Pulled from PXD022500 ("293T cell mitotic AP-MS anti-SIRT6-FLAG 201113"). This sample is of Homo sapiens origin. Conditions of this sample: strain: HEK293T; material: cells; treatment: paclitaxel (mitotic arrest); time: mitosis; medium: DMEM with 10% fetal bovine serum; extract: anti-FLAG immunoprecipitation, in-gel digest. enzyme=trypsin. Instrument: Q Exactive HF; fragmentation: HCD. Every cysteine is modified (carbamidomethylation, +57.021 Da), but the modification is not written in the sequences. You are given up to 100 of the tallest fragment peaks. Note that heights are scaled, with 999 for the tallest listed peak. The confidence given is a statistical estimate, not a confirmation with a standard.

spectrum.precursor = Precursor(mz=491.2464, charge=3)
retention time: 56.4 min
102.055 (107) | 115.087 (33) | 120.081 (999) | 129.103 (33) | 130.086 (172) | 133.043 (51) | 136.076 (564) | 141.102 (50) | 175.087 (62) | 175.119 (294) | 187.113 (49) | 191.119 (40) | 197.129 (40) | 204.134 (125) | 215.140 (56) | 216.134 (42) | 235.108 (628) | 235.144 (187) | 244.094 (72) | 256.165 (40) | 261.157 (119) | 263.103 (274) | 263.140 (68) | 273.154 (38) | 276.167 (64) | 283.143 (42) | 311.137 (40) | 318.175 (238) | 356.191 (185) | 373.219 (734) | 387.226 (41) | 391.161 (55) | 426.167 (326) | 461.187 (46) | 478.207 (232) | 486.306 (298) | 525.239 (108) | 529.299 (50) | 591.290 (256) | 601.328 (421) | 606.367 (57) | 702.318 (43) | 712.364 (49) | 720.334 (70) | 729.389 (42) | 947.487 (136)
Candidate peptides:
- DFYVAFQDLPTR (confident, 99%)
Elemental formula: C69H98N16O20
Precursor mass error: +2.1 ppm
Bond coverage: 9 of 11
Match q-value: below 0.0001
Protein: DNA replication licensing factor MCM6 (MCM6, Q14566)
Residues: 109-120
Measured neutral mass: 1470.717 Da
Fragment matches: 175.119 y1, 276.167 y2, 373.219 y3, 187.113 y3 2+, 486.306 y4, 601.328 y5, 729.389 y6, 947.487 y8, 263.103 b2, 426.167 b3, 525.239 b4, 356.191 y3-NH3, 235.144 y4-NH3 2+, 712.364 y6-NH3, 235.108 a2, 244.094 int QD, 263.140 int YV, 283.143 int FY-CO, 311.137 int FY, 391.161 int FQD, 120.081 F immonium, 136.076 Y immonium